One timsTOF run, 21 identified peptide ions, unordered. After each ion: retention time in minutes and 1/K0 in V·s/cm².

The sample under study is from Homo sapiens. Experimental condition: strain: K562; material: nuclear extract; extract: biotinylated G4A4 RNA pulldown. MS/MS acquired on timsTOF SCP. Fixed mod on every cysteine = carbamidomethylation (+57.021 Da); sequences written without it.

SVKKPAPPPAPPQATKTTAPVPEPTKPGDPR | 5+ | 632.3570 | 13.5 min | 0.945
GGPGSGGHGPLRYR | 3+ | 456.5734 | 10.1 min | 0.744
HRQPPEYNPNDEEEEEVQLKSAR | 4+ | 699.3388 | 16.2 min | 0.925
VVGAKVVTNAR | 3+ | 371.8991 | 10.1 min | 0.755
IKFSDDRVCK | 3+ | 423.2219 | 12.9 min | 0.736
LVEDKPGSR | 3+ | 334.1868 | 6.6 min | 0.688
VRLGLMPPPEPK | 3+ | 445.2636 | 21.5 min | 0.766
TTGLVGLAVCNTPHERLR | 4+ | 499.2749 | 22.2 min | 0.806
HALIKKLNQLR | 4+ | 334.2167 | 12.8 min | 0.691
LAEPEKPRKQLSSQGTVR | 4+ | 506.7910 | 9.6 min | 0.858
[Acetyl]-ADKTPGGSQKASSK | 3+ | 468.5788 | 5.1 min | 0.759
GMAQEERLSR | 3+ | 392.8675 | 11.3 min | 0.717
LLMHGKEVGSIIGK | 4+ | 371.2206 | 18.5 min | 0.730
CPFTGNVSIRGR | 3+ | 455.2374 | 17.3 min | 0.786
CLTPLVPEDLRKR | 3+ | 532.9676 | 21.2 min | 0.781
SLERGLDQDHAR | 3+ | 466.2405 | 10.1 min | 0.770
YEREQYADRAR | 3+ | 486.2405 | 8.1 min | 0.770
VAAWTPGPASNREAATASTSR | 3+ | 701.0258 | 16.5 min | 0.899
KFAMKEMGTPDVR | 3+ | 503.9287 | 16.7 min | 0.819
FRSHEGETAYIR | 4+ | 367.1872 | 11.9 min | 0.725
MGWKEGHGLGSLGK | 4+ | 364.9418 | 18.3 min | 0.726